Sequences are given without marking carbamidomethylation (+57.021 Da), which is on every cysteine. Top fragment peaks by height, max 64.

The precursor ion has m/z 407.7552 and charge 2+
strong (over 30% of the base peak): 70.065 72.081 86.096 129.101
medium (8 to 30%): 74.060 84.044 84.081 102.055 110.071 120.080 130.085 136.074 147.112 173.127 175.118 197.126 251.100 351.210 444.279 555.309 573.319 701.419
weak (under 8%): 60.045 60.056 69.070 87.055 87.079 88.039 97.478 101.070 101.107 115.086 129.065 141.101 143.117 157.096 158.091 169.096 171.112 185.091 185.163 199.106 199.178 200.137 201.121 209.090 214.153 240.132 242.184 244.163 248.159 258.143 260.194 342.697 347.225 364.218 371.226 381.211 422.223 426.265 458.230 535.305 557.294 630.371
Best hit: LKEPSIK
Confidence in the match: 50%
Next best: LKEPSLK (confidence 50%)
The sequence fits with Ile and with Leu.
Neutral mass: 813.496 Da
Explained peaks (first sequence):
m/z 60.045: immonium S
m/z 70.065: immonium P
m/z 84.044: immonium E-H2O
m/z 84.081: immonium K-NH3
m/z 86.096: immonium L/I
m/z 101.107: immonium K
m/z 102.055: immonium E
m/z 129.101: y1-H2O
m/z 130.085: y1-NH3
m/z 147.112: y1
m/z 157.096: internal-PS-CO
m/z 173.127: internal-SI-CO
m/z 185.091: internal-PS
m/z 201.121: internal-SI
m/z 240.132: internal-KE-H2O
m/z 242.184: b2
m/z 258.143: internal-KE
m/z 260.194: y2
m/z 342.697: y6-NH3++
m/z 347.225: y3
m/z 351.210: y6++
m/z 371.226: b3
m/z 426.265: y4-H2O
m/z 444.279: y4
m/z 555.309: b5
m/z 573.319: y5
m/z 701.419: y6

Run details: This one is from Mus musculus. Recorded for this sample: treatment: proximity labeling with Lamp1 bait. Proteolysis was carried out with trypsin. Which instrument and fragmentation? Q Exactive and HCD.